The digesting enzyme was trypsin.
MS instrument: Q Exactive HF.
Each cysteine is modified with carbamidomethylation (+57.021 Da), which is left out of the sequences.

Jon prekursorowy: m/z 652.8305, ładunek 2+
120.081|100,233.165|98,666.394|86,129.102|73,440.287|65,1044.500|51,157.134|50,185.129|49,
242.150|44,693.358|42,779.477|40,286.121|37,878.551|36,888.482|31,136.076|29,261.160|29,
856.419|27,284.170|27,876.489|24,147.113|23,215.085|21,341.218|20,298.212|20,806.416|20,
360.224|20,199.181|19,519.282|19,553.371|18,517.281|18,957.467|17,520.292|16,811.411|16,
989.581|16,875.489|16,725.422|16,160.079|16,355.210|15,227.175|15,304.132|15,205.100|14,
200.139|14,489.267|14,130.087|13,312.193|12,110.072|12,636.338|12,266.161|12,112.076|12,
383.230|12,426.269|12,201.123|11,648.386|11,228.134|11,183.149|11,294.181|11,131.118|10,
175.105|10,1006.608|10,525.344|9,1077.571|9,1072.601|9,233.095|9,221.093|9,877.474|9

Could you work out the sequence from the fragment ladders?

The precursor m/z of 652.8305 at charge 2+ translates to a neutral mass of 1303.646 Da.

y series, C-terminal end first, starting from the mass of water plus a proton (19.018):
y1 147.113: +128.095 = K
y3 360.224: +213.111 = a gap (could be G + R, or N + V, in either order)
y4 489.267: +129.043 = E
y5 636.338: +147.071 = F
y6 693.358: +57.020 = G
y7 856.419: +163.061 = Y
y8 957.467: +101.048 = T
y9 1044.500: +87.033 = S
Going from the last y ion to the whole peptide (MH+): 260.15 = a gap (could be F + L/I, in either order)

Result: <gap 260.15>STYGFE<gap 213.111>K, incomplete where a mass is shown.

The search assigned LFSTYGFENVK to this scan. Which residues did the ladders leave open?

260.15 = LF (calculated 260.152)
213.111 = NV (calculated 213.111)
Peptide mass: 1303.645 Da (calculated).

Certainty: 99%
Fragment assignments: 120.08 -> imm F, 233.17 -> a2+, 129.10 -> y1-H2O+, 1044.50 -> y9+, 693.36 -> y6+, 136.08 -> imm Y, 261.16 -> b2+, 856.42 -> y7+, 147.11 -> y1+, 360.22 -> y3+, 957.47 -> y8+, 489.27 -> y4+, 130.09 -> y1-NH3+, 636.34 -> y5+
Probable co-eluting peptide: ALLQVIPTIAHK/2 at m/z 652.41, with 185.13 -> b2+, 284.17 -> y2+, 298.21 -> b3+, 355.21 -> y3+, 426.27 -> b4+, 666.39 -> y6+, 779.48 -> y7+, 878.55 -> y8+, 1006.61 -> y9+